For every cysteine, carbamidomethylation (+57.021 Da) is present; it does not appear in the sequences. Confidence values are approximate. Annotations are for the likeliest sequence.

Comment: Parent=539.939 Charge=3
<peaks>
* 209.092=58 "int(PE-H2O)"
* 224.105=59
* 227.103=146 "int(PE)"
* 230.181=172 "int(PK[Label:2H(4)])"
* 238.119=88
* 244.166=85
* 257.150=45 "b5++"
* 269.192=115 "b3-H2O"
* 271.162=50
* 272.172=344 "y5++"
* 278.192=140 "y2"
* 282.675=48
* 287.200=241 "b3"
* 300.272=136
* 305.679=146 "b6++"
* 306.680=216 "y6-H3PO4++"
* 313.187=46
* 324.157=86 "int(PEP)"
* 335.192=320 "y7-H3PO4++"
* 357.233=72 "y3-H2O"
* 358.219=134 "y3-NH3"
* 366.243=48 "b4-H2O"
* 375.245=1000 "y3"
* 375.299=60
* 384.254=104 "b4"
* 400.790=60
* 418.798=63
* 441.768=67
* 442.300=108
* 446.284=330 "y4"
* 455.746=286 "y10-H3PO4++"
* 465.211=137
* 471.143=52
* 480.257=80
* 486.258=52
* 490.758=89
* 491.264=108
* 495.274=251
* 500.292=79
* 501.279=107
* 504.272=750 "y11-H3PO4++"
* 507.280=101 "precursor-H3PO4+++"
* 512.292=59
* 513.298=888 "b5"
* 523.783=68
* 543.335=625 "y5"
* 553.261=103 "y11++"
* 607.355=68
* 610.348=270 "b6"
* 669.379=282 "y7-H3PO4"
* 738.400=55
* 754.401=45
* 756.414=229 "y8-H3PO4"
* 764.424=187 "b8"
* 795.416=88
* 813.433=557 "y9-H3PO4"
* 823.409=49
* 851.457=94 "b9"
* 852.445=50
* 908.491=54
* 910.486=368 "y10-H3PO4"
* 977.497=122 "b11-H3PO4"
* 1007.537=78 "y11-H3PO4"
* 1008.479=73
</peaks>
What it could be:
#1 GPK[Label:2H(4)]PEPPGSGS[Phospho]PAPPR[Label:13C(6)] 99%
Mods: a SILAC label on K3, phosphorylation on S11 and a heavy SILAC label on R16; Elemental formula: C61[13C]6H103[2H]4N20O24P; Measured neutral mass: 1616.795 Da; Residues the ladder does not order: G1-K3, P7-G8, G10-S11, P15-R16

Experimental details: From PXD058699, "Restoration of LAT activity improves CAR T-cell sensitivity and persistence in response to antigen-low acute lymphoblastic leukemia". The analysed material came from Homo sapiens. The peptides come from proteins digested with trypsin. How were the spectra acquired? On Q Exactive HF-X, using HCD.